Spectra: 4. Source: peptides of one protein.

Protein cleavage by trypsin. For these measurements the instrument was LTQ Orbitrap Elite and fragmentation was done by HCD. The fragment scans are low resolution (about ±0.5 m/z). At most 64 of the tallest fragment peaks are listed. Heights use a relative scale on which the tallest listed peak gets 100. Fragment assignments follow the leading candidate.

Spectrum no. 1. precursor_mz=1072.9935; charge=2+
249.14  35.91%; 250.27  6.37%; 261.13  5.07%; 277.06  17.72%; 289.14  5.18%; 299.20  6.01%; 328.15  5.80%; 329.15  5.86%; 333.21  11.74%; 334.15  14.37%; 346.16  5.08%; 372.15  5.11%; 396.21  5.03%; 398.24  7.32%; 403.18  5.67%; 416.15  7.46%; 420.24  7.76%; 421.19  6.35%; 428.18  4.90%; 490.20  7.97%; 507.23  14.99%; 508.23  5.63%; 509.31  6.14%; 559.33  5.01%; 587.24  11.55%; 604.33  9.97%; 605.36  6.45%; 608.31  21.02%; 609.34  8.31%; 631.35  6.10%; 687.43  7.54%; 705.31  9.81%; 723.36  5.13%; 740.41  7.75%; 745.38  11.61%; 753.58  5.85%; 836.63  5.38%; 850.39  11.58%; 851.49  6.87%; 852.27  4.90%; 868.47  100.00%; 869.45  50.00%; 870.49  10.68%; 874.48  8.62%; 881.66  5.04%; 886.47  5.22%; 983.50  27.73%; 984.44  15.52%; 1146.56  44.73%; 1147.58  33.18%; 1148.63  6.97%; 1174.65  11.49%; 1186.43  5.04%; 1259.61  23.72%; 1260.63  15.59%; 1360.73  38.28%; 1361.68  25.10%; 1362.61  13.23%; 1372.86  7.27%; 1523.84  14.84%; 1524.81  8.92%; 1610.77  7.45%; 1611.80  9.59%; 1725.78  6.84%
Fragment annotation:
333.21  y2
420.24  y3
507.23  y4
608.31  y5
868.47  y7
983.50  y8
1146.56  y9
1259.61  y10
1360.73  y11
1523.84  y12
277.06  b2
334.15  b3
421.19  b4
886.47  b8
1725.78  b15
490.20  y4-NH3
850.39  y7-H2O
604.33  b6-H2O
249.14  a2
508.23  y4 M+1
609.34  y5 M+1
869.45  y7 M+1
984.44  y8 M+1
1147.58  y9 M+1
1260.63  y10 M+1
1361.68  y11 M+1
1524.81  y12 M+1
Best candidate: YLGSNSYTIYDPYTSSWK (99%)

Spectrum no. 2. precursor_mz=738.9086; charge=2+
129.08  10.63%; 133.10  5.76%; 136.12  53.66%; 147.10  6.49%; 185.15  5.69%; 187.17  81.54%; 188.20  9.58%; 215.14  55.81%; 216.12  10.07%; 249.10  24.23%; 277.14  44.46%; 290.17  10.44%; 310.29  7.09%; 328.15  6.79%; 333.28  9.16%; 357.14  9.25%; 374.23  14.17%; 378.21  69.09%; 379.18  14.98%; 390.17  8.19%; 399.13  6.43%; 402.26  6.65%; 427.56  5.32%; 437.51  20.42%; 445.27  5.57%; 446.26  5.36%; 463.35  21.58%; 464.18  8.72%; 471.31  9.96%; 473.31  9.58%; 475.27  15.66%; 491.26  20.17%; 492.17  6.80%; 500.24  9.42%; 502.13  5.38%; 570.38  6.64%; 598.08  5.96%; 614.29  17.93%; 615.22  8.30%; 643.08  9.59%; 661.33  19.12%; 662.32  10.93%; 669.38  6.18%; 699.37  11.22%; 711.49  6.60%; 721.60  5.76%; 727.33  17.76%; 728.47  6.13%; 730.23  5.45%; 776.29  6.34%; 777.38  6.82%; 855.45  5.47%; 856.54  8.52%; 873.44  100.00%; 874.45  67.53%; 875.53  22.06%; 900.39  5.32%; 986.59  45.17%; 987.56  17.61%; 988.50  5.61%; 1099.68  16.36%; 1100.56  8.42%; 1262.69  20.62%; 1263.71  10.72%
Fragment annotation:
147.10  y1
374.23  y3
475.27  y4
661.33  y5
776.29  y6
873.44  y7
437.51  y7(2+)
986.59  y8
1099.68  y9
1262.69  y10
215.14  b2
378.21  b3
491.26  b4
129.08  y1-H2O
357.14  y3-NH3
855.45  y7-H2O
473.31  b4-H2O
187.17  a2
463.35  a4
136.12  immonium Y
379.18  b3 M+1
492.17  b4 M+1
662.32  y5 M+1
874.45  y7 M+1
987.56  y8 M+1
1100.56  y9 M+1
1263.71  y10 M+1
Best candidate: TLYIIPDWTNIK (99%)

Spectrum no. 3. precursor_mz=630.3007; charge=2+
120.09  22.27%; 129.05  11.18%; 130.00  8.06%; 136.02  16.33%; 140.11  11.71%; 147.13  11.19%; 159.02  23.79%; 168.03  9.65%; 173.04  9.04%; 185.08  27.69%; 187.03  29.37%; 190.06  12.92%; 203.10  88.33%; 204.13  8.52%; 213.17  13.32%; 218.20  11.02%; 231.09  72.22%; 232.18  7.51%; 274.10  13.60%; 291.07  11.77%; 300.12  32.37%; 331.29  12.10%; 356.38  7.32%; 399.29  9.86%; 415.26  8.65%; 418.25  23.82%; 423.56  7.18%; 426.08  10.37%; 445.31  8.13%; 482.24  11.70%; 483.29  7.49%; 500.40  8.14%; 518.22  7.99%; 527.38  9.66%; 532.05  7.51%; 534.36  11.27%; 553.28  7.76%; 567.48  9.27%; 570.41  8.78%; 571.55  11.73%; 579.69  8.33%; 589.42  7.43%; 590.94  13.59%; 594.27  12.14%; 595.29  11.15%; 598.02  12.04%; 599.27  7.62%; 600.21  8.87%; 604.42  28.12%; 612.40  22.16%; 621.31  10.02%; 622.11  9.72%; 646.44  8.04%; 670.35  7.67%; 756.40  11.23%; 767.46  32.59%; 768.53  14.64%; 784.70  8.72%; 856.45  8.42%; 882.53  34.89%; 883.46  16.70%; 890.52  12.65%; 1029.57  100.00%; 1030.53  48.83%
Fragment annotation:
147.13  y1
218.20  y2
331.29  y3
418.25  y4
604.42  y5
767.46  y6
882.53  y7
1029.57  y8
231.09  b2
213.17  b2-H2O
203.10  a2
621.31  precursor-H2O(2+)
120.09  immonium F
136.02  immonium Y
159.02  immonium W
768.53  y6 M+1
883.46  y7 M+1
1030.53  y8 M+1
Best candidate: TEFDYWSIAK (99%)

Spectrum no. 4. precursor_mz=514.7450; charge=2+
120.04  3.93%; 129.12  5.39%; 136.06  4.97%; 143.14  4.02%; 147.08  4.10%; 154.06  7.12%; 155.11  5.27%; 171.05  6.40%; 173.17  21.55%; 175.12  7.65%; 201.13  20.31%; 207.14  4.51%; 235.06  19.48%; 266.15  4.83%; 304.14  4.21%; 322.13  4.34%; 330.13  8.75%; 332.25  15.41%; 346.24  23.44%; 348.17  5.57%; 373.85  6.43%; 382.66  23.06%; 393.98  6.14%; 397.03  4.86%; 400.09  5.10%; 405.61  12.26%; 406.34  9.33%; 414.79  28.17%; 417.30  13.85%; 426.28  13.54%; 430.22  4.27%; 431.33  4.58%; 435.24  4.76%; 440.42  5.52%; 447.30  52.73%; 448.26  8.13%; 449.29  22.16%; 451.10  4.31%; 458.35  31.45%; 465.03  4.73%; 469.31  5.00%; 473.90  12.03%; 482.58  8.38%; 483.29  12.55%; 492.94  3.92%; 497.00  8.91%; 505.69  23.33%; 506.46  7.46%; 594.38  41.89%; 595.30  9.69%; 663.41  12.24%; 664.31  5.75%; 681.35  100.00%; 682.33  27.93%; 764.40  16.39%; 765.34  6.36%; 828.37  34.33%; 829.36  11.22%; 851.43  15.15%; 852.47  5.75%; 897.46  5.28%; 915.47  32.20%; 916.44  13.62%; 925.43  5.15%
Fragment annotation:
175.12  y1
346.24  y3
447.30  y4
594.38  y5
681.35  y6
828.37  y7
414.79  y7(2+)
915.47  y8
458.35  y8(2+)
201.13  b2
348.17  b3
435.24  b4
430.22  y4-NH3
663.41  y6-H2O
332.25  y6-H2O(2+)
897.46  y8-H2O
449.29  y8-H2O(2+)
330.13  b3-H2O
417.30  b4-H2O
173.17  a2
505.69  precursor-H2O(2+)
120.04  immonium F
448.26  y4 M+1
595.30  y5 M+1
682.33  y6 M+1
829.36  y7 M+1
916.44  y8 M+1
Best candidate: LSM[Oxidation]SFTGNR (99%)

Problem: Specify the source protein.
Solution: Uncharacterized protein (Ccel_2789, B8I7L6, Ruminiclostridium cellulolyticum).

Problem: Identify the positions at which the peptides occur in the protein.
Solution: LSMSFTGNR (35-43), TEFDYWSIAK (127-136), TLYIIPDWTNIK (289-300), YLGSNSYTIYDPYTSSWK (301-318).

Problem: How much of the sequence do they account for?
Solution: Covered: 49 of 370 residues = 13%.